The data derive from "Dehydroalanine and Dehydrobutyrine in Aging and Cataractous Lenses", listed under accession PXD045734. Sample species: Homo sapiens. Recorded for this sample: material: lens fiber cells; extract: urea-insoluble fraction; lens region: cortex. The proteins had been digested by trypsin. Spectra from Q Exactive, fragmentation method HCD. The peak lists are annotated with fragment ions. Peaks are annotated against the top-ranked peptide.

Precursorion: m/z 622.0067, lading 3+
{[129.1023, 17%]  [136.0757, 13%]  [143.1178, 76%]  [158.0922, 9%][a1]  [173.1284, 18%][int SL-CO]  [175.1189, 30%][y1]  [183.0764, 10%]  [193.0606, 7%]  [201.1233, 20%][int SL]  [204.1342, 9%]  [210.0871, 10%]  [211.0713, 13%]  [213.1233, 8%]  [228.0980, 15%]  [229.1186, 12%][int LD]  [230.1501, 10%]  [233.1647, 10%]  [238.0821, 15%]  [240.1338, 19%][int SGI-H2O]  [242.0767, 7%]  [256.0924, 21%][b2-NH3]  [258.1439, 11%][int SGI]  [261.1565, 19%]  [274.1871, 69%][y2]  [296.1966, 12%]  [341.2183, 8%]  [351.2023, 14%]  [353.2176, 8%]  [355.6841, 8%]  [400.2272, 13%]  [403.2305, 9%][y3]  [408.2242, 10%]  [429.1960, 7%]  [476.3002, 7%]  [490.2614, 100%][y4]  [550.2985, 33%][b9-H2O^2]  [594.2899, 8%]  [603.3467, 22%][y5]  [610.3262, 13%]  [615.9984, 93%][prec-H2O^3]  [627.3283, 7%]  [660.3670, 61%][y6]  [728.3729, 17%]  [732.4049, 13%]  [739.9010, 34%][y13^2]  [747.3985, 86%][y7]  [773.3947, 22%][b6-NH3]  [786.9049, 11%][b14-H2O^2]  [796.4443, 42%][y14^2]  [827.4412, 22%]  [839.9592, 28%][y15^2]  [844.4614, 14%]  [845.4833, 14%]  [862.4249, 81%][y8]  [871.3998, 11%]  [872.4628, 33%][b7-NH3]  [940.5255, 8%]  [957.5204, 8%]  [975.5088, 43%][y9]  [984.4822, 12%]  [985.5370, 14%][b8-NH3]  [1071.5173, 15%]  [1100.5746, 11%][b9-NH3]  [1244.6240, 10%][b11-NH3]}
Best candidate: [Carbamidomethyl]-QSLFRTVLDSGISEVR, uncertain
Neutral mass: 1862.998 Da